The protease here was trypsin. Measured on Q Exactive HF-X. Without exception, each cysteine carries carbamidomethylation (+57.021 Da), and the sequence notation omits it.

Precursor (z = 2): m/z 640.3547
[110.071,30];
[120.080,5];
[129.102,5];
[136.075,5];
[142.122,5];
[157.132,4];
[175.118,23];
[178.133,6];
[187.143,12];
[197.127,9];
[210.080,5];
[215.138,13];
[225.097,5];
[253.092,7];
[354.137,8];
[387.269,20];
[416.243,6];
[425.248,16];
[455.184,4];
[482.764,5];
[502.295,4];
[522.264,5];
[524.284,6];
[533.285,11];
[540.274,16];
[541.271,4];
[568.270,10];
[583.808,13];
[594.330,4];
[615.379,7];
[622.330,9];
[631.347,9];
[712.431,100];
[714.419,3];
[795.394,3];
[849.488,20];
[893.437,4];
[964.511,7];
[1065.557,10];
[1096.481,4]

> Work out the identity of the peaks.
Imm-H at 110.071 | y1 at 175.118 | a2 at 187.143 | b2-H2O at 197.127 | b2 at 215.138 | int DH-CO at 225.097 | int DH at 253.092 | int TDH at 354.137 | y3 at 387.269 | y7-H2O^2+ at 416.243 | y7^2+ at 425.248 | int TTDH at 455.184 | y8^2+ at 482.764 | y4 at 502.295 | y9-H2O^2+ at 524.284 | y9^2+ at 533.285 | a5 at 540.274 | b5 at 568.270 | y10^2+ at 583.808 | y5 at 615.379 | p-H2O^2+ at 631.347 | y6 at 712.431 | y7 at 849.488 | b8 at 893.437 | y8 at 964.511 | y9 at 1065.557

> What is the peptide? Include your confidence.
LTTDHPIDLVR, 99%

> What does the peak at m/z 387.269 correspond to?
m/z 387.269 is due to y3, that is, the last 3 residues (LVR), charge 1+.

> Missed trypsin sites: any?
Missed cleavages: none.

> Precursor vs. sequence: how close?
The m/z calculates to 640.3539, so the error is +1.3 ppm.

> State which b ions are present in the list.
b2, b5 and b8.